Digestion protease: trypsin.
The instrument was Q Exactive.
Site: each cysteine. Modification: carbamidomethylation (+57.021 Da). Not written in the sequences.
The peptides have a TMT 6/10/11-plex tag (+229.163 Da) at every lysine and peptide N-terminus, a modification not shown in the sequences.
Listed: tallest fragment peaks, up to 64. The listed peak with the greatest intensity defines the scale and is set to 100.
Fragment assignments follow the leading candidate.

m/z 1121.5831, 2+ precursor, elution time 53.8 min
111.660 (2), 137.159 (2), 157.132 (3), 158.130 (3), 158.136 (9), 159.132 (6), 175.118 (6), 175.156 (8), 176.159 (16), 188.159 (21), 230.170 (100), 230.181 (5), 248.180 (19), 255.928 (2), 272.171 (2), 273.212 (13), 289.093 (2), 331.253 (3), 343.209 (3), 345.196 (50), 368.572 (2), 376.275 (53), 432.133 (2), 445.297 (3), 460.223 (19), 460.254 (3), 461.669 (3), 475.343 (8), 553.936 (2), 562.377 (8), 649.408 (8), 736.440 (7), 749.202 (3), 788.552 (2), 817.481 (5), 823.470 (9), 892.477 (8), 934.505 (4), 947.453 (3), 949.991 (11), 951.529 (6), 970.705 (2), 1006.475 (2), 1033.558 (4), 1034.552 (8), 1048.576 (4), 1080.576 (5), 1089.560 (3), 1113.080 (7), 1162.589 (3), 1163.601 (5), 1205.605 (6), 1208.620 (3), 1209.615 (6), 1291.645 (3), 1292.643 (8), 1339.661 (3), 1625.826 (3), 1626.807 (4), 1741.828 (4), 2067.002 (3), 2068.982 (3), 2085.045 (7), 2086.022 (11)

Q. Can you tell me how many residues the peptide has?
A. It has 14 residues.

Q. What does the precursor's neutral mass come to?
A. (m/z − 1.00728) × 2 = 2241.152 Da.

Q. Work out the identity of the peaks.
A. y1 = 376.275, y2 = 475.343, y3 = 562.377, y4 = 649.408, y5 = 736.440, y6 = 823.470, y7 = 951.529, y8 = 1080.576, y9 = 1209.615, b1 = 345.196, b2 = 460.223, b3 = 817.481, b5 = 1033.558, b6 = 1162.589, b7 = 1291.645, y7-NH3 = 934.505, p-NH3^2+ = 1113.080, cleaved tag = 230.170

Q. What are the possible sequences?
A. {"N[Deamidated]DKSEEEQSSSSVK": "very strong"}

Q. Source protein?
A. Heterogeneous nuclear ribonucleoproteins C1/C2 (HNRNPC, P07910), residues 230 to 243.

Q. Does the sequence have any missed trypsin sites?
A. Yes, 1: after K3.